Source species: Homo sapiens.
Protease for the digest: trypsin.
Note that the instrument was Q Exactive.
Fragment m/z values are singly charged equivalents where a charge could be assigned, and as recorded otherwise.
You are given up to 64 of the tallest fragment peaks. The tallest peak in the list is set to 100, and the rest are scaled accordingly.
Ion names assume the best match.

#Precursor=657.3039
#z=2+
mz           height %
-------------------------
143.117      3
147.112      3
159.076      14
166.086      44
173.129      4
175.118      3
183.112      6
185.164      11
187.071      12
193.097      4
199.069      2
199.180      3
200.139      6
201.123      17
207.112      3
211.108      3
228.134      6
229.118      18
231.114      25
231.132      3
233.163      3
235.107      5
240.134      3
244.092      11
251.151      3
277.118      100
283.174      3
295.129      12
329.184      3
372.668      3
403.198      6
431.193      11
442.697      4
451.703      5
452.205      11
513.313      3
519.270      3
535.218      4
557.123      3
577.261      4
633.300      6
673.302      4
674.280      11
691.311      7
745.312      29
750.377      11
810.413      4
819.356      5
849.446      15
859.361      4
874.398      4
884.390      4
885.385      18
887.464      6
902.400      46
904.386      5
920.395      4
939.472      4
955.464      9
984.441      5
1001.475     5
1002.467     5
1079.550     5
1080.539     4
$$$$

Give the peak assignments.
- 166.086: y1+ +F
- 295.129: y2+ +E
- 228.134: b2+ +QV
- 577.261: b5+ +GYE
- 691.311: b6+ +N
- 819.356: b8+ +AG
- 277.118: y2-H2O+
- 211.108: b2-NH3+
- 431.193: b4-NH3+
- 674.280: b6-NH3+
- 745.312: b7-NH3+
- 902.400: b9-H2O+
- 1001.475: b10-H2O+
- 200.139: a2+
- 159.076: internal GT
- 173.129: internal TV-CO
- 183.112: internal TV-H2O
- 201.123: internal TV
- 229.118: internal VE
- 244.092: internal EN
- 329.184: internal AGTV

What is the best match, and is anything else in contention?
QVGYENAGTVEF
Confidence in the match: confident
Not ruled out: none in contention

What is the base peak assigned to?
The ion at m/z 277.118 is y2-H2O+, corresponding to the last 2 residues (EF), charge 1+ after loss of water.